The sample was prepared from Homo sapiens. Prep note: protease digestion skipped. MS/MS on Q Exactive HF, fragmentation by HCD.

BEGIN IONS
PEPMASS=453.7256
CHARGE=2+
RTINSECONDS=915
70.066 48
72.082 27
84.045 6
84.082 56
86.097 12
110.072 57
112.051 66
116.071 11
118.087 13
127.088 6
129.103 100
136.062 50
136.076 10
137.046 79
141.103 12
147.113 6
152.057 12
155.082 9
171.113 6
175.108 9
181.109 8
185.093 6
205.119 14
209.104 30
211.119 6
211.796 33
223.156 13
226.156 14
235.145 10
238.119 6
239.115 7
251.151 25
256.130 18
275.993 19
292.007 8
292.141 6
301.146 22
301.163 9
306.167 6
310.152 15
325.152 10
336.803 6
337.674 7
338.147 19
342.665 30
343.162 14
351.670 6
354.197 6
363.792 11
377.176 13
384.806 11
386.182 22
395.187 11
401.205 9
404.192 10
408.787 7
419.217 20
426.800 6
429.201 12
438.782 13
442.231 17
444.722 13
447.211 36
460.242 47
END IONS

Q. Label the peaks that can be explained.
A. 118.087 y1 +V | 205.119 y2 +S | 306.167 y3 +T | 460.242 y5 +PG | 209.104 b2 +HA | 310.152 b3 +T | 447.211 b4 +H | 301.146 b6^2 +PG | 351.670 b7^2 +T | 395.187 b8^2 +S | 442.231 y5-18 | 292.141 b3-18 | 429.201 b4-18 | 342.665 b7-18^2 | 386.182 b8-18^2 | 181.109 a2 | 419.217 a4 | 444.722 precursor-18^2 | 238.119 internal PGT-18 | 256.130 internal PGT | 343.162 internal PGTS | 70.066 imm P | 72.082 imm V | 110.072 imm H

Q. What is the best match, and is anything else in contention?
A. HATHPGTSV [0.99]

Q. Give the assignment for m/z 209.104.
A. You are looking at b2 at m/z 209.104, which corresponds to the first 2 residues (HA), charge 1+.

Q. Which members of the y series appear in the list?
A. y1, y2, y3 and y5.

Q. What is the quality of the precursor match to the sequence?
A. Error +1.2 ppm vs. calculated m/z 453.7250.